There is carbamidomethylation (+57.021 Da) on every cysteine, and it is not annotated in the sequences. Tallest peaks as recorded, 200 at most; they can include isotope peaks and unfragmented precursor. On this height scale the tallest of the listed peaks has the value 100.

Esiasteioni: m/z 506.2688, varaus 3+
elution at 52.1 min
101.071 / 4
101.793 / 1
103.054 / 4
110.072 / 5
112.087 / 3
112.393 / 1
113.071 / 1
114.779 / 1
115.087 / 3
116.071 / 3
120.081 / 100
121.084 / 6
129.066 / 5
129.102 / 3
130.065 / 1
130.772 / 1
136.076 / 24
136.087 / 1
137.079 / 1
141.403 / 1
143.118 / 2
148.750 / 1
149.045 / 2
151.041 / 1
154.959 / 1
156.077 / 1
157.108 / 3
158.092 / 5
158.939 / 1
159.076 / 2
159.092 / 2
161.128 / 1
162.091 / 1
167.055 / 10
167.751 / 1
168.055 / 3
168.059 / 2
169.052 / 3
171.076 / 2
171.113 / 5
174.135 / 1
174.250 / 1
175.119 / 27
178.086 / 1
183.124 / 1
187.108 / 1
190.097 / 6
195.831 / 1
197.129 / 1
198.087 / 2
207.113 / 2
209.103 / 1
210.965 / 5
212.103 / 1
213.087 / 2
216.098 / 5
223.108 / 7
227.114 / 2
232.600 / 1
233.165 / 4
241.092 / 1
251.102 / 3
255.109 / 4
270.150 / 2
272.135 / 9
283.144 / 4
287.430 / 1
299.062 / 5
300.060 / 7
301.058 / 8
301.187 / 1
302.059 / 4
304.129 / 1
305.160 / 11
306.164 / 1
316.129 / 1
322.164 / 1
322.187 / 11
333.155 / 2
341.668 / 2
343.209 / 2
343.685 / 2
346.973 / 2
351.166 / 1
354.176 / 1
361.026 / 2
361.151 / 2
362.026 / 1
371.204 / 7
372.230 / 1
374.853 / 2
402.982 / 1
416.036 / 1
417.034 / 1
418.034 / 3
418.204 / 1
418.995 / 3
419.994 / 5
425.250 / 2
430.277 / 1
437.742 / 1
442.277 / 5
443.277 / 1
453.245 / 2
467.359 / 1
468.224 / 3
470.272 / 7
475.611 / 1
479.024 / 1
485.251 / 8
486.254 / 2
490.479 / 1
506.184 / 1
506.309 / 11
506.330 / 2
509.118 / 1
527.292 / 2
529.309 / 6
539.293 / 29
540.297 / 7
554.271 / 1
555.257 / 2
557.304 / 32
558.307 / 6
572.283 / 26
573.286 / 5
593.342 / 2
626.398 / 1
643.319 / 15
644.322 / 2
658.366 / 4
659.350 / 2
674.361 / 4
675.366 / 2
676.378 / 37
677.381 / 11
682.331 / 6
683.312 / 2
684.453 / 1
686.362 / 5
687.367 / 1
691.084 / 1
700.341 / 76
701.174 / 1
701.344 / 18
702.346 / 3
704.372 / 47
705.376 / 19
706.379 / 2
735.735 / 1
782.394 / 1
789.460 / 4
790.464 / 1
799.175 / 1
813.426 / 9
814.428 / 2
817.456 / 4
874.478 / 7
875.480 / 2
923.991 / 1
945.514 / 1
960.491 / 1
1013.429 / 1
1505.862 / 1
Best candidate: RDVVSFLGASYFR - 0.99
Mods: none; Formula: C70H105N19O19; Precursor mass error: +0.8 ppm; Matched intensity: 77%; Species: Escherichia coli; Observed mass: 1515.785 Da; Residues the ladder does not order: R1-D2
Annotated peaks: 175.119 y1, 322.187 y2, 485.251 y3, 572.283 y4, 643.319 y5, 322.164 y5++, 700.341 y6, 813.426 y7, 960.491 y8, 272.135 b2, 371.204 b3, 470.272 b4, 557.304 b5, 704.372 b6, 817.456 b7, 874.478 b8, 437.742 b8++, 945.514 b9, 157.108 y1-H2O, 158.092 y1-NH3, 305.160 y2-NH3, 468.224 y3-NH3, 554.271 y4-H2O, 555.257 y4-NH3, 682.331 y6-H2O, 683.312 y6-NH3, 341.668 y6-H2O++, 255.109 b2-NH3, 354.176 b3-NH3, 453.245 b4-NH3, 539.293 b5-H2O, 270.150 b5-H2O++, 686.362 b6-H2O, 343.685 b6-H2O++, 343.209 a3, 442.277 a4, 529.309 a5, 676.378 a6, 789.460 a7, 101.071 GA-CO internal, 129.066 GA internal, 143.118 LG-CO internal, 159.076 AS internal, 171.113 LG internal, 187.108 VS internal, 198.087 GAS-H2O internal, 216.098 GAS internal, 223.108 SY-CO internal, 251.102 SY internal, 112.087 imm. R-NH3, 120.081 imm. F, 136.076 imm. Y, 121.084 imm. F isotope, 137.079 imm. Y isotope, 306.164 y2-NH3 isotope, 443.277 a4 isotope, 486.254 y3 isotope, 540.297 b5-H2O isotope, 558.307 b5 isotope, 573.286 y4 isotope, 644.322 y5 isotope, 677.381 a6 isotope, 687.367 b6-H2O isotope, 701.344 y6 isotope, 702.346 y6 2nd isotope, 705.376 b6 isotope, 706.379 b6 2nd isotope, 790.464 a7 isotope, 814.428 y7 isotope, 875.480 b8 isotope

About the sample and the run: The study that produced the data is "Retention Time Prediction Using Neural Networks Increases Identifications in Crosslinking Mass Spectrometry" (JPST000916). Sample organism: Escherichia coli. The study develops a neural network (xiRT) to predict chromatographic retention times of crosslinked peptides and uses them to rescore crosslink identifications. Data come from a DSS-crosslinked E. coli lysate separated by SEC, SCX, hSAX and reversed-phase chromatography, and from a crosslinked Fanconi anaemia monoubiquitin ligase complex separated by SCX and reversed phase. Sample conditions: strain: K-12 BW25113; material: cell lysate (soluble high molecular weight proteome); treatment: crosslinked with disuccinimidyl suberate; extract: SEC fractions pooled, SCX and hSAX fractionation; fraction: SCX 18, hSAX 10. The enzyme used for digestion was trypsin. Instrument = Q Exactive.